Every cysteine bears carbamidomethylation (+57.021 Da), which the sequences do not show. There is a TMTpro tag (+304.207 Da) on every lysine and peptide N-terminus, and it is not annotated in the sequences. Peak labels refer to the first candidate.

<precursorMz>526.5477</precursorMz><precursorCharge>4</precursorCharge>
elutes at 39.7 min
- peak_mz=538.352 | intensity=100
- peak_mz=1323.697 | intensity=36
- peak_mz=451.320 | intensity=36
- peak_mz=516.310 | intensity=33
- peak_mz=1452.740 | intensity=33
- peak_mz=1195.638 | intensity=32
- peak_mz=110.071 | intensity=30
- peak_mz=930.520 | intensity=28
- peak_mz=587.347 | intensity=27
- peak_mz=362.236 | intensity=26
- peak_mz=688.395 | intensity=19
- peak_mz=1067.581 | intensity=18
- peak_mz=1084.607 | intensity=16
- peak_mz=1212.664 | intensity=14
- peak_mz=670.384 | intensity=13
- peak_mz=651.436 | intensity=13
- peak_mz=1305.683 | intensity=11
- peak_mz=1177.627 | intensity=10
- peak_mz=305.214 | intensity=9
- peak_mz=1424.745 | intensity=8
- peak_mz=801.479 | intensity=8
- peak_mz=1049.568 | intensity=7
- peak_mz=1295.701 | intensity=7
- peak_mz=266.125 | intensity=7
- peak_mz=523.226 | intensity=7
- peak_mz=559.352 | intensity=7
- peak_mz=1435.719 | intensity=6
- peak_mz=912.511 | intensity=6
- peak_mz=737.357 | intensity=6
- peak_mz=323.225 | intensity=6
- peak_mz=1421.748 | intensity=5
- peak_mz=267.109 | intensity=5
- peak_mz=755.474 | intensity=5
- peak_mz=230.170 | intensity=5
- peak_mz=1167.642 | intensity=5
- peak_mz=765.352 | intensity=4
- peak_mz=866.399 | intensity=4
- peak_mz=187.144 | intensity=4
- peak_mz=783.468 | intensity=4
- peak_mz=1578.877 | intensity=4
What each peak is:
- y1 +K, 451.320
- y2 +S, 538.352
- y3 +I, 651.436
- b1 +G, 362.236
- b3 +PG, 516.310
- b4 +A, 587.347
- b5 +T, 688.395
- b6 +L, 801.479
- b7 +E, 930.520
- b8 +H, 1067.581
- b9 +Q, 1195.638
- b10 +Q, 1323.697
- b11 +E, 1452.740
- b5-H2O, 670.384
- b6-H2O, 783.468
- b7-H2O, 912.511
- b8-H2O, 1049.568
- b9-H2O, 1177.627
- b10-H2O, 1305.683
- b11-NH3, 1435.719
- a4, 559.352
- a9, 1167.642
- a10, 1295.701
- a11, 1424.745
- internal HQ, 266.125
- internal EH, 267.109
- internal EHQQ, 523.226
- imm(H), 110.071
- tag ion, 305.214
Match: GPGATLEHQQEISK (confidence 99%)
Monoisotopic mass: 2102.1617 Da | Error: -0.0 ppm | Intensity explained: 88% | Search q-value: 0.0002 | Observed mass: 2102.162 Da | Residues the ladder does not order: P2-G3

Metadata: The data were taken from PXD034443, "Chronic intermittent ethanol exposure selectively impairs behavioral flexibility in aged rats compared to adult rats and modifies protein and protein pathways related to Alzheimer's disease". Material from Rattus norvegicus was analysed. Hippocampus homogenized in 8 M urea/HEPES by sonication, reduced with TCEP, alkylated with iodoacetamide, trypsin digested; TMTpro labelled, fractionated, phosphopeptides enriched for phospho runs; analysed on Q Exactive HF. Experimental condition: material: hippocampus; time: aged (70 weeks old at start); tmt mix: ethanol gavage and water gavage rats; fraction: 21. The protein sample was treated with trypsin for digestion. These spectra were measured on Q Exactive HF.